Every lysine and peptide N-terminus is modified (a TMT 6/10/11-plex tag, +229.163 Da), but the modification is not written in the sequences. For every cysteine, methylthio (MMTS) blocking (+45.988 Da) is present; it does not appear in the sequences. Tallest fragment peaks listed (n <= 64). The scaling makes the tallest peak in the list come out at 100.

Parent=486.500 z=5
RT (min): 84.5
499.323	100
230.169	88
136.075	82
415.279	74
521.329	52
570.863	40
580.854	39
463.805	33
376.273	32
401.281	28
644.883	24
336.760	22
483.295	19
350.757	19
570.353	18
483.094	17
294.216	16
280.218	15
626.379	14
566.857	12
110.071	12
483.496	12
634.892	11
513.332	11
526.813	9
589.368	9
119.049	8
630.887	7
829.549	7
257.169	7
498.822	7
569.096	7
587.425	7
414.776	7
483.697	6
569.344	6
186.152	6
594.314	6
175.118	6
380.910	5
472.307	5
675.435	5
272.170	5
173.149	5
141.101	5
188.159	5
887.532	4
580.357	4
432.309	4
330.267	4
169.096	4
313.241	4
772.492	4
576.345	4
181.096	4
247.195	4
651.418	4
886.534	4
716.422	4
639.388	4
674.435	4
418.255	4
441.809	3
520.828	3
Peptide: KLEPAYQVNKGHK, probability 99%
Modified residues: only the fixed ones; Molecular formula: C100[13C]16H190N24[15N]4O27; Calculated monoisotopic mass: 2427.4773 Da; Backbone bonds with an ion: 11 of 12; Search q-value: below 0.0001
Fragment ions: y1 (376.27), y2 (513.33), y2 2+ (257.17), y3 (570.35), y5 2+ (521.33), y6 2+ (570.86), y6 3+ (380.91), y7 2+ (634.89), y8 2+ (716.42), b1 (587.43), b1 2+ (294.22), b2 2+ (350.76), b3 (829.55), b3 2+ (415.28), b4 2+ (463.81), b5 2+ (499.32), b6 2+ (580.85), b7 2+ (644.88), b11 3+ (639.39), y7-NH3 2+ (626.38), parent-NH3 5+ (483.09), internal-PA-CO (141.10), internal-PA (169.10), internal-NK (472.31), immonium H (110.07), immonium Y (136.08), tag ion (230.17), parent-NH3 5+ M+1 (483.30), parent-NH3 5+ M+2 (483.50), parent-NH3 5+ M+3 (483.70)

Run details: Organisms in this study: Mus musculus and Rattus norvegicus. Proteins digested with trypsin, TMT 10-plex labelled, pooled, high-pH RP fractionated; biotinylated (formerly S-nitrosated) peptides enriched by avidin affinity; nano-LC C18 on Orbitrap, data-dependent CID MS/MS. Protein digestion was performed with trypsin. Spectrometer: Q Exactive HF.